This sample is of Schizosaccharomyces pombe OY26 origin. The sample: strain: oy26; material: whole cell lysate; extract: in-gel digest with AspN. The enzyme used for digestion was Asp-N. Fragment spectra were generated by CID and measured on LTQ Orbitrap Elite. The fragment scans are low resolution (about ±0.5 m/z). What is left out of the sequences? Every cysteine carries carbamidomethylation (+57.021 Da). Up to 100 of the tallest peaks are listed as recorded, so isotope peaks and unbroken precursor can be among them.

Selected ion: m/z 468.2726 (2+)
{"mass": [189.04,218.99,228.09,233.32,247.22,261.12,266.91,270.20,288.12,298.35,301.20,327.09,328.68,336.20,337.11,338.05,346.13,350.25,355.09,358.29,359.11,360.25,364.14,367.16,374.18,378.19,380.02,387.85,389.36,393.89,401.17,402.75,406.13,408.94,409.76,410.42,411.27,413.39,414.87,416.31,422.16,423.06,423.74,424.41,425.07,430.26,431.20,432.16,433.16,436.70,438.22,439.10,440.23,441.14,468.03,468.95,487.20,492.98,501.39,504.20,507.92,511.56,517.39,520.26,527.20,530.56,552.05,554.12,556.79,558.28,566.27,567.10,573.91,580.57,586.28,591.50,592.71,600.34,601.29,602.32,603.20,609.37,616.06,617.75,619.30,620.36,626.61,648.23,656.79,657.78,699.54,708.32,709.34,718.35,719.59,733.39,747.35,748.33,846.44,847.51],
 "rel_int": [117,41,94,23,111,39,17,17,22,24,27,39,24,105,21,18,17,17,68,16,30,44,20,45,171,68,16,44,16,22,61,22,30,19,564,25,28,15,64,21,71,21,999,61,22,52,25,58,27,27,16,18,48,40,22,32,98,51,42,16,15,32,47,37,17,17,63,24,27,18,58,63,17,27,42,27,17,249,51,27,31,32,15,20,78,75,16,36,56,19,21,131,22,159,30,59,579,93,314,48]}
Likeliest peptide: VKVCLFVA
Match probability: 0.99
PTMs: only the fixed ones
Theoretical neutral mass: 934.5310 Da
Error: -0.4 ppm
Intensity explained: 47%
Backbone bonds with an ion: 6 of 7
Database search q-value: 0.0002
Order not fixed by the main ion series: V1-K2
Assignments: y2 (189.04); y3 (336.20); y6 (708.32); b2 (228.09); b3 (327.09); b4 (487.20); b5 (600.34); b6 (747.35); b6++ (374.18); b7 (846.44); b7++ (423.74); b5 M+1 (601.29); y6 M+1 (709.34); b6 M+1 (748.33); b7 M+1 (847.51)